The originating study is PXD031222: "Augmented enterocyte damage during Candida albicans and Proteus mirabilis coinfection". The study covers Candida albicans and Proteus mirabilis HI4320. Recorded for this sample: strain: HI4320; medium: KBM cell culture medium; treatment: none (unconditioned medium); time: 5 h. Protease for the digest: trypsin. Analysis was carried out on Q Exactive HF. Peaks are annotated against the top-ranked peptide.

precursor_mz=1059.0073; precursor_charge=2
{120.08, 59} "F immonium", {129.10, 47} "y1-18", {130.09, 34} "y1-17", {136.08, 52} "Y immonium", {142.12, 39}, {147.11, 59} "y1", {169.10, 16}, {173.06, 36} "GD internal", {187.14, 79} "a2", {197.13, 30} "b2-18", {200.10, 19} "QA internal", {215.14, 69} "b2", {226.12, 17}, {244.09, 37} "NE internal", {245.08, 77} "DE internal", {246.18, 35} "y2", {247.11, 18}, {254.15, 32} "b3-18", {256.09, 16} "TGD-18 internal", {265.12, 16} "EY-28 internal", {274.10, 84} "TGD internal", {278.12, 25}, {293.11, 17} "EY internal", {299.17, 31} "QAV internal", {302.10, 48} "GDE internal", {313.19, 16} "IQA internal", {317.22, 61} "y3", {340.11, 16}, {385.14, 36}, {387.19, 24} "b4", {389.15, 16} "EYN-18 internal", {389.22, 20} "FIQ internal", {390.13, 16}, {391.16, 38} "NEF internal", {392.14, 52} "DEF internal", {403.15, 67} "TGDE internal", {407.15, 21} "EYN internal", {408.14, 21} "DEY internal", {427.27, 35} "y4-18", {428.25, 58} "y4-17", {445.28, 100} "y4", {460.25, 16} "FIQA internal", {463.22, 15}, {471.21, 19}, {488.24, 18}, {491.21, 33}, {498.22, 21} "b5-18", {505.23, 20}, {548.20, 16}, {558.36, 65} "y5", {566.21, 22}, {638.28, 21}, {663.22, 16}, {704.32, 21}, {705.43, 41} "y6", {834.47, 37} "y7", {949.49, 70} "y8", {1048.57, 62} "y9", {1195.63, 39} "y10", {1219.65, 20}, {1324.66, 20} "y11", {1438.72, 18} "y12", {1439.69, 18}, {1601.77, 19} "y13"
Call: ITGDEYNEFVDEFIQAVK, confident
Error: -0.0 ppm
Explained intensity: 81%
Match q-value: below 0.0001
Protein match: NAD-dependent malic enzyme (maeA, B4ESY2)
Location: 218-235
Measured neutral mass: 2116.000 Da
Order taken from the database: I1-T2, G3-D4